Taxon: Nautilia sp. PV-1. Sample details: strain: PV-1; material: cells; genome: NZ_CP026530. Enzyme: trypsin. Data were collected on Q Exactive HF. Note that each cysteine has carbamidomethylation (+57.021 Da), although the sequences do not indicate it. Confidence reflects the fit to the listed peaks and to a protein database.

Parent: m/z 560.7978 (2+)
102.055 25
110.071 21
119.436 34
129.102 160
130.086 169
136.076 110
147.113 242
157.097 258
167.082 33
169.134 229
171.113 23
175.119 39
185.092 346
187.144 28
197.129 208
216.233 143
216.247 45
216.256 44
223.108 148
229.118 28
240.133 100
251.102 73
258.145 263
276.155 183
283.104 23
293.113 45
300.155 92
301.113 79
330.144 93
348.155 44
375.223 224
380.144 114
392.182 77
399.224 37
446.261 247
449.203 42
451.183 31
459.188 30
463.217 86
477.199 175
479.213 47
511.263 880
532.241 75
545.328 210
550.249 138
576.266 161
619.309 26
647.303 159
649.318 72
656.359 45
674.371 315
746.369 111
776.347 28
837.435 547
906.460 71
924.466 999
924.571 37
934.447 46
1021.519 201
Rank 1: VPSYEVAVEK
Confidence: 99%
Modifications: none
Chemical formula: C51H81N11O17
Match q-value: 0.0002
Source protein: Aldehyde dehydrogenase (NAMH_1561, B9L6G1)
Ion assignments: imm. E at 102.055, y1-H2O at 129.102, y1-NH3 at 130.086, imm. Y at 136.076, y1 at 147.113, int(PS-CO) at 157.097, int(PS-H2O) at 167.082, a2 at 169.134, int(VA) at 171.113, int(PS) at 185.092, b2 at 197.129, int(SY-CO) at 223.108, int(EV) at 229.118, int(SY) at 251.102, y2-H2O at 258.145, y2 at 276.155, int(YE) at 293.113, int(EVA) at 300.155, int(PSY-H2O) at 330.144, int(PSY) at 348.155, y3 at 375.223, int(SYE) at 380.144, int(YEV) at 392.182, int(EVAV) at 399.224, y4 at 446.261, int(YEVA) at 463.217, int(PSYE) at 477.199, int(SYEV) at 479.213, y9²⁺ at 511.263, y5 at 545.328, b5 at 576.266, int(PSYEVA) at 647.303, y6-H2O at 656.359, y6 at 674.371, b7 at 746.369, y7 at 837.435, y8-H2O at 906.460, y8 at 924.466, y9 at 1021.519